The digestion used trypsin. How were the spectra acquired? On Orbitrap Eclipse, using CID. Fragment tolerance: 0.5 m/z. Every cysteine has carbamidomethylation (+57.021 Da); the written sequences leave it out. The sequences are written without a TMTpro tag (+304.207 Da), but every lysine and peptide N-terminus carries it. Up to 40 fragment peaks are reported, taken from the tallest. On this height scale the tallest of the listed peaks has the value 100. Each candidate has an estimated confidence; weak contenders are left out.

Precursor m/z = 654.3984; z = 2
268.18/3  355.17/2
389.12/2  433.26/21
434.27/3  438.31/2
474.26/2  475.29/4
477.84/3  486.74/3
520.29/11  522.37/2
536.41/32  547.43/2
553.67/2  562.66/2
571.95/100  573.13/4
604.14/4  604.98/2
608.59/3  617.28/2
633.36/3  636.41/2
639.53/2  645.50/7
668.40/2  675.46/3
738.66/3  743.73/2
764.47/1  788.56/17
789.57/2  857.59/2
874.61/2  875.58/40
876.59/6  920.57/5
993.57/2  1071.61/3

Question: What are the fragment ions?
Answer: 433.26 is y4 | 520.29 is y5 | 633.36 is y6 | 475.29 is b2 | 675.46 is b4 | 788.56 is b5 | 875.58 is b6 | 1071.61 is b8 | 857.59 is b6-H2O | 645.50 is parent-H2O++ | 434.27 is y4 iso1 | 789.57 is b5 iso1 | 876.59 is b6 iso1

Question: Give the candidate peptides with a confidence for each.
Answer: AVSLLSPVAF (confidence 99%)

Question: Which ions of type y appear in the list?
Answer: y4, y5 and y6.

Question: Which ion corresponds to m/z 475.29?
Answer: m/z 475.29 is labelled b2, which refers to the first 2 residues (AV), charge 1+.

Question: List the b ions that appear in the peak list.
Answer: b2, b4, b5, b6 and b8.